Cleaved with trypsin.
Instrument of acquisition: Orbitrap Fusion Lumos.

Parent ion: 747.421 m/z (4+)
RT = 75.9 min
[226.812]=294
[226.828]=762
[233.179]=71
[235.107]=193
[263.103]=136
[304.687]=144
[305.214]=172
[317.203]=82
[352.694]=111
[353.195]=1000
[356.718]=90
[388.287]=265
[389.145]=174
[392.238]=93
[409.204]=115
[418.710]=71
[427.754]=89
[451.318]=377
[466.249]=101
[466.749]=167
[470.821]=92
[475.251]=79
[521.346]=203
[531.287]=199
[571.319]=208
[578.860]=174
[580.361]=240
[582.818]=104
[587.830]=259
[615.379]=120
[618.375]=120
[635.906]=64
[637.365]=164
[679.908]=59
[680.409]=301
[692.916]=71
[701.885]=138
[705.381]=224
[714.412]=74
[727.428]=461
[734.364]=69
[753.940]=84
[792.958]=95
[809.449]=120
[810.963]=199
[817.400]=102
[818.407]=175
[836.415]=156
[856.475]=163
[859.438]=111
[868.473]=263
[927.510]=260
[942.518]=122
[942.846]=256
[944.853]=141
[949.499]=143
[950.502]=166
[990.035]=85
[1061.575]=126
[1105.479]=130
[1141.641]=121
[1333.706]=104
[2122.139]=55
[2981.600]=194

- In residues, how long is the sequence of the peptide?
  18 amino acid residues.

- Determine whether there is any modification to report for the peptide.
  Yes, it bears a TMTpro tag on the N-terminus, deamidation on N3, a TMTpro tag on K17 and a TMTpro tag on K18.

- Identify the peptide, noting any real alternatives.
  [+304.2071]-REN[+0.9840]GLWIVEAEDIDTGK[+304.2071]K[+304.2071] 0.99

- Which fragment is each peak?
  - intact tag, 305.21
- b(3)(2+), 353.20
- y(1), 451.32
- y(3)(2+), 470.82
- y(4)(2+), 521.35
- b(6)(2+), 531.29
- y(5)(2+), 578.86
- b(7)(2+), 587.83
- b(8)(2+), 637.37
- y(7)(2+), 692.92
- b(9)(2+), 701.89
- b(3), 705.38
- y(9)(2+), 792.96
- b(12)(2+), 859.44
- b(6), 1061.58
- y(15)(2+), 1141.64

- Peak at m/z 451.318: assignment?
  The ion y(1) gives the peak at m/z 451.318; it corresponds to the last residue (K), charge 1+.

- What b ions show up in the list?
  b3, b6, b7, b8, b9 and b12.